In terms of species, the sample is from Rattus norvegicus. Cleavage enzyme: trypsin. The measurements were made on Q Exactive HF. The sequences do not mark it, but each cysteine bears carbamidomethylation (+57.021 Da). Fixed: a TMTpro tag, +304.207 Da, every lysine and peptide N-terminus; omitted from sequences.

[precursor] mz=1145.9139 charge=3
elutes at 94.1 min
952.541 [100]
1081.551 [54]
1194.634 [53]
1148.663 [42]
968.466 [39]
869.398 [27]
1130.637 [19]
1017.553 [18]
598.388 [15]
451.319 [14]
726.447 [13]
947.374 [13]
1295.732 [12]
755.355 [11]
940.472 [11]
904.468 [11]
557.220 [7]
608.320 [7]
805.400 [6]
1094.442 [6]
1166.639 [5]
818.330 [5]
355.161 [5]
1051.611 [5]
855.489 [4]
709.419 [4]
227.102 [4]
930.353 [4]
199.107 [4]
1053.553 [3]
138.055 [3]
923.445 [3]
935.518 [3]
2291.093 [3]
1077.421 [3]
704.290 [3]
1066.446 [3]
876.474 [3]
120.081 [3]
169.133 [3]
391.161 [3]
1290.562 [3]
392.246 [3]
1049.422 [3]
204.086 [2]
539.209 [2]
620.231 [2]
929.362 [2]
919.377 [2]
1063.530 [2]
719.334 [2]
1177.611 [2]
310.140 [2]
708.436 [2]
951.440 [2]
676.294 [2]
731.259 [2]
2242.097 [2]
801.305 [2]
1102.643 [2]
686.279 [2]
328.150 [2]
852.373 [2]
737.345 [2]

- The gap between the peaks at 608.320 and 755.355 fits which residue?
  The gap amounts to 147.035; the matching residue is methionine (M) with oxidation at residue mass 147.035.

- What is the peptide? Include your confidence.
  SSEM[+15.9949]NVLIPTEGGDFNEFPVPEQFK
Match confidence: 99%

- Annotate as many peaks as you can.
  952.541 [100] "y5"
1081.551 [54] "b7"
1194.634 [53] "b8"
1148.663 [42] "y7"
968.466 [39] "b6"
869.398 [27] "b5"
1130.637 [19] "b8-CH4SO"
1017.553 [18] "b7-CH4SO"
598.388 [15] "y2"
451.319 [14] "y1"
726.447 [13] "y3"
947.374 [13] "?"
1295.732 [12] "y8"
755.355 [11] "b4"
940.472 [11] "a6"
904.468 [11] "b6-CH4SO"
557.220 [7] "int PTEGGD"
608.320 [7] "b3"
805.400 [6] "b5-CH4SO"
1094.442 [6] "?"
1166.639 [5] "a8"
818.330 [5] "?"
355.161 [5] "int PEQ"
1051.611 [5] "y6"
855.489 [4] "y4"
709.419 [4] "y3-NH3"
227.102 [4] "int PE"
930.353 [4] "?"
199.107 [4] "int PT"
1053.553 [3] "a7"
138.055 [3] "?"
923.445 [3] "?"
935.518 [3] "y5-NH3"
2291.093 [3] "?"
1077.421 [3] "?"
704.290 [3] "?"
1066.446 [3] "?"
876.474 [3] "?"
120.081 [3] "imm F"
169.133 [3] "?"
391.161 [3] "int FNE"
1290.562 [3] "?"
392.246 [3] "b1"
1049.422 [3] "?"
204.086 [2] "?"
539.209 [2] "?"
620.231 [2] "?"
929.362 [2] "?"
919.377 [2] "?"
1063.530 [2] "?"
719.334 [2] "?"
1177.611 [2] "b8-NH3"
310.140 [2] "int PTE-H2O"
708.436 [2] "y3-H2O"
951.440 [2] "b6-NH3"
676.294 [2] "?"
731.259 [2] "?"
2242.097 [2] "y17"
801.305 [2] "?"
1102.643 [2] "?"
686.279 [2] "?"
328.150 [2] "int PTE"
852.373 [2] "b5-NH3"
737.345 [2] "b4-H2O"

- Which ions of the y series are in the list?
  y1, y2, y3, y4, y5, y6, y7, y8 and y17.